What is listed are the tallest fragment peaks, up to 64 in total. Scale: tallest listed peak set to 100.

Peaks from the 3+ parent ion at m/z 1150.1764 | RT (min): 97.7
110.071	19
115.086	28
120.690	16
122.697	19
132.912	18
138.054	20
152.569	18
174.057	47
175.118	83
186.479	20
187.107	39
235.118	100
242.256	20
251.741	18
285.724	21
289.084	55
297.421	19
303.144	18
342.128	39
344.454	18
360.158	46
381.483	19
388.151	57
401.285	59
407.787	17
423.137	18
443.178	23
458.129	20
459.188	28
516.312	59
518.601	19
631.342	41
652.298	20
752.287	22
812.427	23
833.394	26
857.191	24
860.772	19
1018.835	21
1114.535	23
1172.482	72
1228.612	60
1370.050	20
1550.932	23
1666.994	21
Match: [+42.0106]-MDVAESPERDPHSPEDEEQPQGLSDDDILR (probable, 90%)
Mods: acetylation on the N-terminus
Formula: C141H218N40O59S
Calculated mass: 3447.5009 Da
Share of listed intensity explained: 59%
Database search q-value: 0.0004
Protein match: Zinc finger CCCH domain-containing protein 18 (ZC3H18, Q86VM9)
Location: 1-30
Observed mass: 3447.507 Da
Order not fixed by the main ion series: E5-D10, P11-Q19, P20-L23, S24-D25
Identified fragments:
235.118  internal PH
175.118  y1
1172.482  b10
1228.612  y11
401.285  y3
516.312  y4
388.151  b3
289.084  b2
174.057  b1
360.158  a3
631.342  y5
342.128  internal PED
459.188  b4
833.394  y7
443.178  internal ESPE
1114.535  y10-17
110.071  imm. H

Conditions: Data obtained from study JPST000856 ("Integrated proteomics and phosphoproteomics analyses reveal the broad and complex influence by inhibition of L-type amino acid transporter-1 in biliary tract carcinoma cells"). Species sampled: Homo sapiens. Protease used: trypsin. Tandem mass spectra were obtained on Q Exactive.